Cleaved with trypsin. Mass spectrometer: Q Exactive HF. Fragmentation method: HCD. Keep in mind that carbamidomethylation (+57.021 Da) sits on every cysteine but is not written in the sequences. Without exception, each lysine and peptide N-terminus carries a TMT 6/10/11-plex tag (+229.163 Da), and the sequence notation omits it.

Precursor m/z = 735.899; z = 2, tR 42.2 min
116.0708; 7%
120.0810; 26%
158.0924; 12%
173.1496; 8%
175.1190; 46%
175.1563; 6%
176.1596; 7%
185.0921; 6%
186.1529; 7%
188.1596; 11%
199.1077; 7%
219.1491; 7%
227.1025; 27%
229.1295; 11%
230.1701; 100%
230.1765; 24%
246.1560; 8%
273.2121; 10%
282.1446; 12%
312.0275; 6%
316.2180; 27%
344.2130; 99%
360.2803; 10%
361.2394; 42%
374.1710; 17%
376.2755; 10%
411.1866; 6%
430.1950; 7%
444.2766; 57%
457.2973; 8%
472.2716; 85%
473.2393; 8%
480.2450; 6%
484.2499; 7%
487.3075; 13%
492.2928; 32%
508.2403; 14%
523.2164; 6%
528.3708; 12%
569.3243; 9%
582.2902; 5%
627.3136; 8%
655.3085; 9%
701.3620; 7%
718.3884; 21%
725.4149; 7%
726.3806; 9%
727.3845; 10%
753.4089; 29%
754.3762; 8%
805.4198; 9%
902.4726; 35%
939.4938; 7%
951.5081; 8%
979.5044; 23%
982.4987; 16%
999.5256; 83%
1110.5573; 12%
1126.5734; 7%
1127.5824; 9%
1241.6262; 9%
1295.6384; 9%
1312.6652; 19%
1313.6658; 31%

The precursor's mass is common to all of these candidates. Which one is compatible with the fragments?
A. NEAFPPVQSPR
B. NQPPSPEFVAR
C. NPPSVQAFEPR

B; NQPPSPEFVAR.

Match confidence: confident, 99%
Fragment matches: 230.1701 -> intact tag, 344.2130 -> b1, 472.2716 -> b2, 999.5256 -> y9, 444.2766 -> a2, 175.1190 -> y1, 902.4726 -> y8, 492.2928 -> y4, 753.4089 -> b5, 316.2180 -> a1, 227.1025 -> int PE, 120.0810 -> Imm-F, 979.5044 -> b7, 718.3884 -> y6, 374.1710 -> int PEF, 982.4987 -> y9-NH3, 508.2403 -> int PPSPE, 1110.5573 -> y10-NH3, 158.0924 -> y1-NH3, 282.1446 -> int PPS, 229.1295 -> y2-NH3, 727.3845 -> parent-NH3(2+), 1127.5824 -> y10, 655.3085 -> int PPSPEF, 805.4198 -> y7, 569.3243 -> b3, 951.5081 -> a7, 473.2393 -> int PEFV, 246.1560 -> y2, 199.1077 -> int PE-CO, 725.4149 -> a5, 1126.5734 -> b8, 701.3620 -> y6-NH3, 411.1866 -> int PSPE, 185.0921 -> int PS